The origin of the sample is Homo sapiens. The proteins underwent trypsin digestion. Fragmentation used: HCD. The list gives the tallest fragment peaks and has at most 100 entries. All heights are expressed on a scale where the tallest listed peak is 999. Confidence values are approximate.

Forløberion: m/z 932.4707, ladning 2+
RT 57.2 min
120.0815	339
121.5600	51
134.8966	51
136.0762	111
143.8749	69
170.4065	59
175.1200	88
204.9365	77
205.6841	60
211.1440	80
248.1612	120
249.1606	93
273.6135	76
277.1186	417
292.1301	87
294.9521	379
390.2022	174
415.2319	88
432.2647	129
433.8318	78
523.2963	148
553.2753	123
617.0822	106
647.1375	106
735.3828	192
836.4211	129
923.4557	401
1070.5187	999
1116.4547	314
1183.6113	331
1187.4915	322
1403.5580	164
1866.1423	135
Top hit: FELYQIFSTPDYGKR (prob. 0.99)
Modified residues: none
Intensity explained: 58%
Bonds covered: 10 of 14
Neutral mass: 1862.927 Da
Order taken from the database: F1-E2, P10-D11, Y12-K14
Fragment annotation:
175.12,y1
523.30,y4
735.38,y6
836.42,y7
923.46,y8
1070.52,y9
1183.61,y10
277.12,b2
390.20,b3
553.28,b4
292.13,internal YQ
120.08,immonium F
136.08,immonium Y